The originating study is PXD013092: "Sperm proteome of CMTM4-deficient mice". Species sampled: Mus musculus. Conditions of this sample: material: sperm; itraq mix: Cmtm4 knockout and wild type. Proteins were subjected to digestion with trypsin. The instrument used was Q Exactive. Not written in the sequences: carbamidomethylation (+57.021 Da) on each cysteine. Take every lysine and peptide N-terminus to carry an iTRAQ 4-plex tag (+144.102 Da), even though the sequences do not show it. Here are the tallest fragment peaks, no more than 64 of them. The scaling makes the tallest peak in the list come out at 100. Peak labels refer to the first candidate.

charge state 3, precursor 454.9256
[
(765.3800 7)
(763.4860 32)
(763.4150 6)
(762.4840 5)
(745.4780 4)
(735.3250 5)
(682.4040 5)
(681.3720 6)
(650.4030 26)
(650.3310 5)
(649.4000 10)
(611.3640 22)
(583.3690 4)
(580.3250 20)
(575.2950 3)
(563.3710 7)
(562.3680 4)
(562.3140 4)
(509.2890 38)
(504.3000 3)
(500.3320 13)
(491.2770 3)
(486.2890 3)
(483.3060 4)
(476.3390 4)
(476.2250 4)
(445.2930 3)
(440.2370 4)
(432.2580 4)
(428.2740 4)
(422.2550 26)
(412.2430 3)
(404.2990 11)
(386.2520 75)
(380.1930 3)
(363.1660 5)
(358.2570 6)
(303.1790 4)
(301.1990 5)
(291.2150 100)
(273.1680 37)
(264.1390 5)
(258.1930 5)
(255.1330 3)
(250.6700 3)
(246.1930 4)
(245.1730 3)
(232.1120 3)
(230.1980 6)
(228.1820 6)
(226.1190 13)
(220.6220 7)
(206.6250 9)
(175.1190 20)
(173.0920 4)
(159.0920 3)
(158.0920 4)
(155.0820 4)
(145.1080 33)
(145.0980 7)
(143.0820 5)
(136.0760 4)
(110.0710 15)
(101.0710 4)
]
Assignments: 291.2150 (y1), 422.2550 (y2), 509.2890 (y3), 580.3250 (y4), 681.3720 (y5), 273.1680 (b1), 386.2520 (b2), 483.3060 (b3), 611.3640 (b4), 682.4040 (b5), 491.2770 (y3-H2O), 562.3140 (y4-H2O), 245.1730 (a1), 358.2570 (a2), 583.3690 (a4), 145.0980 (int. AT-CO), 155.0820 (int. AT-H2O), 173.0920 (int. AT), 226.1190 (int. PQ), 101.0710 (imm Q), 145.1080 (tag ion)
Best candidate: QIPQATASMK 99%
Mods: only the fixed ones; Error: -2.3 ppm; Stretches of unproven order: none